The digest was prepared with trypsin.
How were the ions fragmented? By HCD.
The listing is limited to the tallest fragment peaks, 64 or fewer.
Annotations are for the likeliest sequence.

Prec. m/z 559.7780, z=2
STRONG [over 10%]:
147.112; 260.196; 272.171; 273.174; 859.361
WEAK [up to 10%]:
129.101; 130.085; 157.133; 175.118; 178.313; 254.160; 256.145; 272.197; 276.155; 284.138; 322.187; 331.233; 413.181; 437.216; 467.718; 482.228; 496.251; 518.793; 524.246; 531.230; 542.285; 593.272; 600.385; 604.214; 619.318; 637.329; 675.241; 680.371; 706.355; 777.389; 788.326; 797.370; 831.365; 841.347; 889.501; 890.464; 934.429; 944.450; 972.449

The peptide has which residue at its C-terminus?
Lysine (K)

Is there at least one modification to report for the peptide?
Yes, trioxidation on C7.

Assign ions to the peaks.
  129.101 y1-H2O+
  130.085 y1-NH3+
  147.112 y1+
  157.133 a2+
  260.196 y2+
  322.187 b3+
  331.233 y3+
  437.216 b4+
  467.718 y8++
  482.228 y4+
  496.251 a5+
  524.246 b5+
  619.318 b6-H2O+
  637.329 b6+
  788.326 b7+
  797.370 y7+
  831.365 a8+
  841.347 b8-H2O+
  859.361 b8+
  934.429 y8+
  944.450 a9+
  972.449 b9+

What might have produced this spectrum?
ALHDSLC[Trioxidation]AIK [90%]

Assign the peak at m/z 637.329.
The ion at m/z 637.329 is b6+, corresponding to the first 6 residues (ALHDSL), charge 1+.

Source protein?
T-complex protein 1 subunit alpha (Rt10032_c08g3569, A0A511KGS4, Rhodotorula toruloides), residues 403 to 412 (shared; other genes: 2).

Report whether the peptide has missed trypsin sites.
Zero.